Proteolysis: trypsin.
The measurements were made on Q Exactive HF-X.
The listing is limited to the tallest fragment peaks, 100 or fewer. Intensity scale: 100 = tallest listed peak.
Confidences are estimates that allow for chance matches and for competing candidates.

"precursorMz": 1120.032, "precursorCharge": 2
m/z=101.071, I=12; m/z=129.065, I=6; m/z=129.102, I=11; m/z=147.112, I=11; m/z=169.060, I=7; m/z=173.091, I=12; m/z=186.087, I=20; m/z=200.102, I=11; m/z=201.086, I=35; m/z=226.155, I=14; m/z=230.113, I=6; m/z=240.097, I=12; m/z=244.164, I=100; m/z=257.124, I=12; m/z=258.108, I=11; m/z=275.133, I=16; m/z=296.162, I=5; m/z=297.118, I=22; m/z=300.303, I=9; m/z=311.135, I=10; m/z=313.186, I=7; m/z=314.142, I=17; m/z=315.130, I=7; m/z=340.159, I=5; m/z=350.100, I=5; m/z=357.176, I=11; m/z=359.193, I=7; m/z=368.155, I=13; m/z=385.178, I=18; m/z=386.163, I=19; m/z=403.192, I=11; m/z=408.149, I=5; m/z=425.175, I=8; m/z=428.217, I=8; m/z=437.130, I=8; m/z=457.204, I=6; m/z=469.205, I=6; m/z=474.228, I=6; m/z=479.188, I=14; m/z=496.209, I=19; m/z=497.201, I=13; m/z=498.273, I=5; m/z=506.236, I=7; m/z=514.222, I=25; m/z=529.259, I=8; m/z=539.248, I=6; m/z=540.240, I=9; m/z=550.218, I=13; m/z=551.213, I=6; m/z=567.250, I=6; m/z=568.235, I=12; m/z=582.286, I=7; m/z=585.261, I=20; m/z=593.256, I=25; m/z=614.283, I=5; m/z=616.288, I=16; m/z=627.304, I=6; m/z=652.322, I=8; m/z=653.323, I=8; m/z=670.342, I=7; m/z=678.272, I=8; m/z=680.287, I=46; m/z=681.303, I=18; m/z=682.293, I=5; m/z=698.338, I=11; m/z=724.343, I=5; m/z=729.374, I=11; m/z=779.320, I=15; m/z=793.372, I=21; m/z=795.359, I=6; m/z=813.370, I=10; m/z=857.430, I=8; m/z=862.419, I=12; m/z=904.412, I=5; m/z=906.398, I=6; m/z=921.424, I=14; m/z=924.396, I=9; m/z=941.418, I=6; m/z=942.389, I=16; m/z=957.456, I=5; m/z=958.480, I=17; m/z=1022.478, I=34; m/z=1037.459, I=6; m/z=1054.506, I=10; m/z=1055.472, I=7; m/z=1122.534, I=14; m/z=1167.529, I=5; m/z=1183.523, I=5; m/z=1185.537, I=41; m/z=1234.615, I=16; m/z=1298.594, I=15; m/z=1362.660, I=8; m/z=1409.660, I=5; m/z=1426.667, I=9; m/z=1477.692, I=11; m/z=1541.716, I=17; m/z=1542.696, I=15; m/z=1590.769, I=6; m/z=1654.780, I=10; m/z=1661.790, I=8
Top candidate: AEGQQALDQLYTQLSSM(ox)DPK (99%)
Modifications: oxidation on M17
Elemental formula: C94H151N25O36S
Explained intensity: 69%
Backbone bonds with an ion: 18 of 19
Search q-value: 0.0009
Observed mass: 2238.049 Da
Residues the ladder does not order: A1-E2
Annotated peaks: 101.071 = imm(Q) | 129.102 = y1-H2O | 147.112 = y1 | 173.091 = a2 | 186.087 = int(GQ) | 200.102 = int(QA) | 201.086 = b2 | 226.155 = y2-H2O | 230.113 = a3 | 240.097 = b3-H2O | 244.164 = y2 | 257.124 = int(QQ) | 258.108 = b3 | 297.118 = int(EGQ-H2O) | 313.186 = int(QAL) | 314.142 = int(GQQ) | 315.130 = int(EGQ) | 350.100 = int(SM(ox)D) | 357.176 = int(LDQ) | 359.193 = y3 | 368.155 = b4-H2O | 385.178 = int(GQQA) | 386.163 = b4 | 437.130 = int(SSM(ox)D) | 496.209 = b5-H2O | 497.201 = b5-NH3 | 506.236 = y4 | 514.222 = b5 | 529.259 = y5-CH4SO | 567.250 = b6-H2O | 568.235 = b6-NH3 | 585.261 = b6 | 593.256 = y5 | 616.288 = y6-CH4SO | 680.287 = y6 | 681.303 = b7-NH3 | 698.338 = b7 | 729.374 = y7-CH4SO | 793.372 = y7 | 795.359 = b8-H2O | 813.370 = b8 | 857.430 = y8-CH4SO | 904.412 = y8-NH3 | 921.424 = y8 | 924.396 = b9-NH3 | 941.418 = b9 | 958.480 = y9-CH4SO | 1022.478 = y9 | 1054.506 = b10 | 1167.529 = y10-H2O | 1185.537 = y10 | 1409.660 = y12-NH3 | 1426.667 = y12 | 1541.716 = y13 | 1654.780 = y14